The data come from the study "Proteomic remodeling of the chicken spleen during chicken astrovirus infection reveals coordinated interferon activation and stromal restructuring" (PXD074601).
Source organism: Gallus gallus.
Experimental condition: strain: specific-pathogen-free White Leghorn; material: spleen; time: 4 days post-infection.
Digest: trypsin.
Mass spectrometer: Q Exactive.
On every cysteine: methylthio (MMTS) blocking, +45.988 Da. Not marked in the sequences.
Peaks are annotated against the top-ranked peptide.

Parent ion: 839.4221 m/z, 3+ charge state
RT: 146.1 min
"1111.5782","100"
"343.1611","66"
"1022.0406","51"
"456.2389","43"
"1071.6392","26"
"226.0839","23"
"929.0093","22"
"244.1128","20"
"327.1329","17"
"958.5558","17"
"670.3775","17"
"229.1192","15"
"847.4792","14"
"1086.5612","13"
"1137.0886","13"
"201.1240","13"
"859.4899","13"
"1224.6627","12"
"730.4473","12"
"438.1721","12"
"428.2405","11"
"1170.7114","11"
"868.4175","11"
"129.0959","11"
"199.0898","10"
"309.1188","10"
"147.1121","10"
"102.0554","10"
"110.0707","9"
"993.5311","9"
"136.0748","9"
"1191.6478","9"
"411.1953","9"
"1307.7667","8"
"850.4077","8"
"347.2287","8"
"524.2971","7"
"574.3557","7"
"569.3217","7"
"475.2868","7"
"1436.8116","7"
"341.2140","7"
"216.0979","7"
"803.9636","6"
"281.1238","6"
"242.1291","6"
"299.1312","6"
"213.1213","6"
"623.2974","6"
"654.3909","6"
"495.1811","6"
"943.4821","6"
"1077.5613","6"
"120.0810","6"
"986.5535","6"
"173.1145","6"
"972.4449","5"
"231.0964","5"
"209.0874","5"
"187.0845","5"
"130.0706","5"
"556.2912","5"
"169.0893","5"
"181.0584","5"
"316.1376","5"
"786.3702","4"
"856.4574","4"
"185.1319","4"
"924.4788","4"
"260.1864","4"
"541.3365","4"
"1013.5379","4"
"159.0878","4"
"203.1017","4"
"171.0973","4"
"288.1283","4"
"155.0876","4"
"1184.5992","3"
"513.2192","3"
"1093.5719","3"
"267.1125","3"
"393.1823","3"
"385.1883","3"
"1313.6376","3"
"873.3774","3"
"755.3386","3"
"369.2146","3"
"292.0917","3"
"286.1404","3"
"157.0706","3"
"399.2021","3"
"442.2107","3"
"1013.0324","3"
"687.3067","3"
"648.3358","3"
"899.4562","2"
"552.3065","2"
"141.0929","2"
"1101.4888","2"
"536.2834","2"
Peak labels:
ion	m/z
y1 +K	147.11
y3 +SI	347.23
y4 +Q	475.29
y5 +V	574.36
y7 +GV	730.45
y8 +E	859.49
y9 +V	958.56
y10 +I	1071.64
y11 +V	1170.71
y12 +H	1307.77
y12^2	654.39
y13 +E	1436.81
y15^2 +GI	803.96
y16^2 +S	847.48
y17^2 +Y	929.01
y18^2 +E	993.53
y19^2 +G	1022.04
y20^2 +E	1086.56
y21^2 +T	1137.09
y19-H2O^2	1013.03
y20-H2O^2	1077.56
b2-H2O	226.08
b3-H2O	327.13
a1	102.06
a2	216.10
VEG internal	286.14
imm. H	110.07
imm. Y	136.07
y19-H2O^2 M+1	1013.54
First choice: ENTEGEYSGIEHVIVEGVVQSIK
Confidence: 0.99
Modified residues: none | Formula: C109H174N28O40 | Monoisotopic mass: 2515.2442 Da | Precursor error: +0.1 ppm | Explained intensity: 37% | Bond coverage: 18 of 22 | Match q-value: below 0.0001 | Measured neutral mass: 2515.244 Da